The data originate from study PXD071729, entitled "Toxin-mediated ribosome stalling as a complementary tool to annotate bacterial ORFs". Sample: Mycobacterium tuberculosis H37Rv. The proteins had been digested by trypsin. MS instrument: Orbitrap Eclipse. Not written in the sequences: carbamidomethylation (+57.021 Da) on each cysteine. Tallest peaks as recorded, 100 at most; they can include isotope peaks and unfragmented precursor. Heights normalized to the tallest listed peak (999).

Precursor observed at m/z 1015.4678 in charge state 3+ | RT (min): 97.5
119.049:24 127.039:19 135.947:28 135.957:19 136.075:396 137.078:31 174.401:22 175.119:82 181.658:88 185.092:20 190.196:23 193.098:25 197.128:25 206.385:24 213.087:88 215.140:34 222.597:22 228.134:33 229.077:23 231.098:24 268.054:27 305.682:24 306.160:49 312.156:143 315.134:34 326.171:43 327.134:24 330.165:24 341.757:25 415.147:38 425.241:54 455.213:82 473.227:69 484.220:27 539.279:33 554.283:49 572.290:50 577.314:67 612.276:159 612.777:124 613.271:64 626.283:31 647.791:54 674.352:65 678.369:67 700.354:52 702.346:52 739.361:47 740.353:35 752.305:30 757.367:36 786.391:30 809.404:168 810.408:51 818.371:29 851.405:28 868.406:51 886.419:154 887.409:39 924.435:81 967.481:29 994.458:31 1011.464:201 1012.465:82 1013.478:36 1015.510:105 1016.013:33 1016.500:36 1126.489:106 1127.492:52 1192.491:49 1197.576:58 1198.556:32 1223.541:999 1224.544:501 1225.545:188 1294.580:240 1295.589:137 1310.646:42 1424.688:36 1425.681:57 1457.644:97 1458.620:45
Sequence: ELTEVQGEPVDIGGYYAPDSDMTTAVMR (prob. 98%)
Mods: none
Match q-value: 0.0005
Taxon: Mycobacterium tuberculosis
Precursor neutral mass: 3043.382 Da
Fragment annotation: 175.119 y1, 306.160 y2, 577.314 y5, 678.369 y6, 809.404 y7, 924.435 y8, 1011.464 y9, 1126.489 y10, 1223.541 y11, 612.276 y11²⁺, 1294.580 y12, 647.791 y12²⁺, 1457.644 y13, 473.227 b4, 572.290 b5, 700.354 b6, 757.367 b7, 886.419 b8, 1197.576 b11, 1310.646 b12, 1424.688 b14, 326.171 b3-H2O, 455.213 b4-H2O, 554.283 b5-H2O, 739.361 b7-H2O, 740.353 b7-NH3, 868.406 b8-H2O, 215.140 a2, 185.092 PD-CO internal, 197.128 PV internal, 213.087 PD internal, 228.134 VQ internal, 231.098 TE internal, 312.156 PVD internal, 315.134 QGE internal, 327.134 YY internal, 330.165 TEV internal, 415.147 PDSD internal, 425.241 PVDI internal, 136.075 imm. Y, 137.078 imm. Y isotope, 612.777 y11²⁺ isotope, 810.408 y7 isotope, 1012.465 y9 isotope, 1127.492 y10 isotope, 1224.544 y11 isotope, 1225.545 y11 2nd isotope, 1295.589 y12 isotope, 1425.681 b14 isotope